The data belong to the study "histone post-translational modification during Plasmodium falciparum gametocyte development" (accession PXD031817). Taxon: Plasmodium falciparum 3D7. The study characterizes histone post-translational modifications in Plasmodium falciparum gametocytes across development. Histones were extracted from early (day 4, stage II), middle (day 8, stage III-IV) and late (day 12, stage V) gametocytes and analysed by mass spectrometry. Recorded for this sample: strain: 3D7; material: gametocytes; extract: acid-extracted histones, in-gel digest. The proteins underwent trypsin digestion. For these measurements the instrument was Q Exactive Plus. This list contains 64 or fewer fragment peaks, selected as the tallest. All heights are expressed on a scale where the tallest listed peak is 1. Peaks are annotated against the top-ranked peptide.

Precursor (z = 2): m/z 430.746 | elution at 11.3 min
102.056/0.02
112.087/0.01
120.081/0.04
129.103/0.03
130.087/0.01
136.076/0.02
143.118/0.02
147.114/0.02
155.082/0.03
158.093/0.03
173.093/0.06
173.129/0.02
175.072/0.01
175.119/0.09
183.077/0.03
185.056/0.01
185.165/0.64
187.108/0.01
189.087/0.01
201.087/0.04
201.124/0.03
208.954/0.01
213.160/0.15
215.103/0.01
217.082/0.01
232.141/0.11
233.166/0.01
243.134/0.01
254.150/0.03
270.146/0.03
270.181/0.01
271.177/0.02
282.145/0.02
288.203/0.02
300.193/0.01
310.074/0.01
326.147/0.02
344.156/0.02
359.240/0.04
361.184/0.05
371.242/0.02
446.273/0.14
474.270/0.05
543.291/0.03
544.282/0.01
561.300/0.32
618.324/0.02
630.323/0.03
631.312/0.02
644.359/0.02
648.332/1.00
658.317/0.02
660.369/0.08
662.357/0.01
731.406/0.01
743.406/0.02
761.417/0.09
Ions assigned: Imm-E 102.056, Imm-R-17 112.087, y1-17 158.093, int. IS-28 173.129, int. SS 175.072, y1 175.119, a2 185.165, int. IS 201.124, b2 213.160, y2 232.141, int. IE 243.134, b3 300.193, y3-17 344.156, y3 361.184, y4 474.270, y5-18 543.291, y5 561.300, y6-18 630.323, y6-17 631.312, y6 648.332, y7-18 743.406, y7 761.417
Possible sequences:
1. VISSIEGR, 99%
Calculated monoisotopic mass: 859.4763 Da
Intensity explained: 75%
Species: Plasmodium falciparum
Measured neutral mass: 859.477 Da
Order taken from the database: none
Apparently also in the isolation window: EAVDSALR [z=2] - b2 201.087, y2 288.203, y3 359.240, y4 446.273, y6 660.369, y7 731.406